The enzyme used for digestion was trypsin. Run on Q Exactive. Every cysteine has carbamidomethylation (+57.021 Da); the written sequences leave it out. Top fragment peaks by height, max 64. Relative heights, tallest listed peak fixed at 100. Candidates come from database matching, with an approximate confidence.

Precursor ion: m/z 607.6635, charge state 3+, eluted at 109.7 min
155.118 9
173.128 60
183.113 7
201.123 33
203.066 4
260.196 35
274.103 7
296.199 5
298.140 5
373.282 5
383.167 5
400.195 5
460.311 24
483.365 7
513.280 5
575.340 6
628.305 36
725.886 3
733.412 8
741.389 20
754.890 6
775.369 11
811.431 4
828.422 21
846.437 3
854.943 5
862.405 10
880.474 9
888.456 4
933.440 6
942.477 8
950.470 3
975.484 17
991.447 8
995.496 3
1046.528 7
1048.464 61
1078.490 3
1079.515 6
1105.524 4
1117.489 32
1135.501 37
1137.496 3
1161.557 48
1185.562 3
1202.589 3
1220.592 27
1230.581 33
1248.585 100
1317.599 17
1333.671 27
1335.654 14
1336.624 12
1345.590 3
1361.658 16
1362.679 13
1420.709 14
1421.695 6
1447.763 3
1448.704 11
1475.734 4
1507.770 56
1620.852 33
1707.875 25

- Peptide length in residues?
  A total of 17 residues.

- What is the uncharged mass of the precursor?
  Computed: 1819.969 Da. Method: (m/z − 1.00728) × 3.

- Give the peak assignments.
  260.196 y2 +LK, 373.282 y3 +L, 460.311 y4 +S, 575.340 y5 +D, 733.412 y7 +SA, 880.474 y8 +F, 995.496 y9 +D, 725.886 y13++, 1507.770 y14 +G, 1620.852 y15 +L, 1707.875 y16 +S, 201.123 b2 +LS, 1361.658 b13, 1448.704 b14 +S, 183.113 b2-H2O, 296.199 b3-H2O, 173.128 a2, 1333.671 a13, 1420.709 a14, 274.103 int SAD, 400.195 int GGER

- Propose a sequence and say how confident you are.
    LSLGGERLDFSADSLLK | firm

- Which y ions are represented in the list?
  y2, y3, y4, y5, y7, y8, y9, y13, y14, y15 and y16.

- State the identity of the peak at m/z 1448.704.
  m/z 1448.704 is b14: the first 14 residues (LSLGGERLDFSADS), charge 1+.